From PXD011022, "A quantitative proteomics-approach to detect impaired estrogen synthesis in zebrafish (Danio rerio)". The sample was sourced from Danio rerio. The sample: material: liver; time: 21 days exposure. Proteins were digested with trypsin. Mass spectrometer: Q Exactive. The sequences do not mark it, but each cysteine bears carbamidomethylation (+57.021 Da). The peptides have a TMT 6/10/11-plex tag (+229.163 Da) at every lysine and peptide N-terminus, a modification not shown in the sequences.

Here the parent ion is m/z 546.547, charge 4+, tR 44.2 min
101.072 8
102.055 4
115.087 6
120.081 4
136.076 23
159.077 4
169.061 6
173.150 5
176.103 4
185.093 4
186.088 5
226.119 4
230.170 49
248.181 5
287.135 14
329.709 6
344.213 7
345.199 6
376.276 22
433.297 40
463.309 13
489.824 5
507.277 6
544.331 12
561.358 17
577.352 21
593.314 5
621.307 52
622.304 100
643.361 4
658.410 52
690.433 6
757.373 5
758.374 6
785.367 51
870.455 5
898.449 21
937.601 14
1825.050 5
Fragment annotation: 376.276 (y(1) +K), 433.297 (y(2) +G), 561.358 (y(3) +Q), 658.410 (y(4) +P), 329.709 (y(4) 2+), 344.213 (b(1) +N), 507.277 (b(2) +Y), 622.304 (b(3) +D), 785.367 (b(4) +Y), 898.449 (b(5) +I), 544.331 (y(3)-NH3), 757.373 (a(4)), 870.455 (a(5)), 159.077 (int TG), 186.088 (int GQ), 226.119 (int PQ), 287.135 (int TGQ), 101.072 (Q immonium), 102.055 (E immonium), 136.076 (Y immonium), 230.170 (tag ion)
Candidate: NYDYIIETGQVPQGK, 0.99
Theoretical neutral mass: 2182.1676 Da | Explained intensity: 73% | Bond coverage: 9 of 14 | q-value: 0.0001 | Taxon: Danio rerio | Observed mass: 2182.159 Da